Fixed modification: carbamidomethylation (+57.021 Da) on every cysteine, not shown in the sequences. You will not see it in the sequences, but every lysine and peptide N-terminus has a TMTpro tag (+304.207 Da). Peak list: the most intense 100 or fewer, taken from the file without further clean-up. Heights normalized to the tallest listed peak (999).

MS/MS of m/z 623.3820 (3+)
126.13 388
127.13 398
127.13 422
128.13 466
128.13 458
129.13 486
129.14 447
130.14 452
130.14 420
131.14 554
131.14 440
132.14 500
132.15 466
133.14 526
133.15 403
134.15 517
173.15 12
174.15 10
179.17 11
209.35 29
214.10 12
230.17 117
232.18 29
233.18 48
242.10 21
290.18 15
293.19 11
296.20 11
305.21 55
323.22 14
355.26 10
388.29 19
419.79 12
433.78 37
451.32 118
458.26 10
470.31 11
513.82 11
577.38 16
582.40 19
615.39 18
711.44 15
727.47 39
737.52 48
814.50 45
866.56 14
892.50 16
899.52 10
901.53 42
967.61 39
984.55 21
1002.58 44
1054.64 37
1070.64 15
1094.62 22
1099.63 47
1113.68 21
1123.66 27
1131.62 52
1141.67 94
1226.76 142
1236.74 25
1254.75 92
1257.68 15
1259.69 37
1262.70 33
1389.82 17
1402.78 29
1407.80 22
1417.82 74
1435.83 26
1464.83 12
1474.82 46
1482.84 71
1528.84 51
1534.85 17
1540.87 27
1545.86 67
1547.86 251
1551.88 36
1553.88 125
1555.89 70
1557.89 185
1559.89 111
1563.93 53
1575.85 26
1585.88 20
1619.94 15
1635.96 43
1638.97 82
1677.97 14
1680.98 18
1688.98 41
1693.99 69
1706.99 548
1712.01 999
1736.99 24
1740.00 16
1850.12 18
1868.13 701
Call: KETSSLYK
Confidence: highly likely, 90%
Explained intensity: 70%
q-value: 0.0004
Protein match: Protein NipSnap homolog 2 (NIPSNAP2, A0A9F2QXC0)
Taxon: Python bivittatus
Neutral mass: 1867.124 Da
Assignments: 451.32 = y1 | 727.47 = y3 | 814.50 = y4 | 901.53 = y5 | 1002.58 = y6 | 1131.62 = y7 | 737.52 = b1 | 866.56 = b2 | 433.78 = b2++ | 967.61 = b3 | 1054.64 = b4 | 1141.67 = b5 | 1254.75 = b6 | 1417.82 = b7 | 1123.66 = b5-H2O | 1236.74 = b6-H2O | 1113.68 = a5 | 1226.76 = a6 | 1389.82 = a7 | 1868.13 = p | 305.21 = whole tag | 126.13 = tag reporter | 127.13 = tag reporter | 127.13 = tag reporter | 128.13 = tag reporter | 128.13 = tag reporter | 129.13 = tag reporter | 129.14 = tag reporter | 130.14 = tag reporter | 130.14 = tag reporter | 131.14 = tag reporter | 131.14 = tag reporter | 132.14 = tag reporter | 132.15 = tag reporter | 133.14 = tag reporter | 133.15 = tag reporter | 134.15 = tag reporter

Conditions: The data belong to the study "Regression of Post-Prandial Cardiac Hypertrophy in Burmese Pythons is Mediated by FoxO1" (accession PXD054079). This one is from Python bivittatus. Experimental condition: material: heart ventricle tissue; mixed: pooled feeding timepoints (TMT multiplex). Proteins were proteolysed with trypsin. Measurements were performed with Q Exactive HF-X as the instrument. The peak lists were processed by MaxQuant, which moves fragments of known charge to their 1+ m/z.